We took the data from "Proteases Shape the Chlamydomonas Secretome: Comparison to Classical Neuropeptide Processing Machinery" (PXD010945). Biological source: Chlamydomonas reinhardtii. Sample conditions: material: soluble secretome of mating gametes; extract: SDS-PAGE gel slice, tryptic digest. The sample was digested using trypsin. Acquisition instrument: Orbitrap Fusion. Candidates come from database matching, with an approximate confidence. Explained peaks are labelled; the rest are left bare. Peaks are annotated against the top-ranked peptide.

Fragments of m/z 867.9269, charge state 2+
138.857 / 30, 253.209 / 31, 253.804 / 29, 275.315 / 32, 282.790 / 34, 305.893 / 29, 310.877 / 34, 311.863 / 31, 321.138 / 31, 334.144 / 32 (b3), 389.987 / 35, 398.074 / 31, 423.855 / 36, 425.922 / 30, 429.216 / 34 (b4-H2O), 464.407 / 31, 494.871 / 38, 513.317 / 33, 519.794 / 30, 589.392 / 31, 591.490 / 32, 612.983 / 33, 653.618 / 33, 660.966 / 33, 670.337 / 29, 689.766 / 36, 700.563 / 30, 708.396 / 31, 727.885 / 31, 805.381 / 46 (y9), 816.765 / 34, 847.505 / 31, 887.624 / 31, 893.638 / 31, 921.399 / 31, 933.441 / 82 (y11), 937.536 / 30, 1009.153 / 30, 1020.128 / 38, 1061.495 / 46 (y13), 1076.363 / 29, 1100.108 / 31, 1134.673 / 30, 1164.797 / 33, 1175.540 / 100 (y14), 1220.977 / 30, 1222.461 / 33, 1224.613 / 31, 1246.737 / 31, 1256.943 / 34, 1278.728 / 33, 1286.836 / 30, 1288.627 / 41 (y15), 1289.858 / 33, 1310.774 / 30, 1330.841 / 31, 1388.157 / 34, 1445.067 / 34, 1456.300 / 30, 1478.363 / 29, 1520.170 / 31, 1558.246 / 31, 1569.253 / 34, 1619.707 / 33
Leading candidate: TMTLLNGAGAGAAEGSASR
Match confidence: 90%
Chemical formula: C69H119N23O27S; Theoretical neutral mass: 1733.8366 Da; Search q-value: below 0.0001; Protein: Serpin domain-containing protein (CHLRE_16g679550v5, A0A2K3CV60); Position in protein: 94-112; Order not shown by the fragments: T1-T3, G7-A8, G9-A10, G11-R19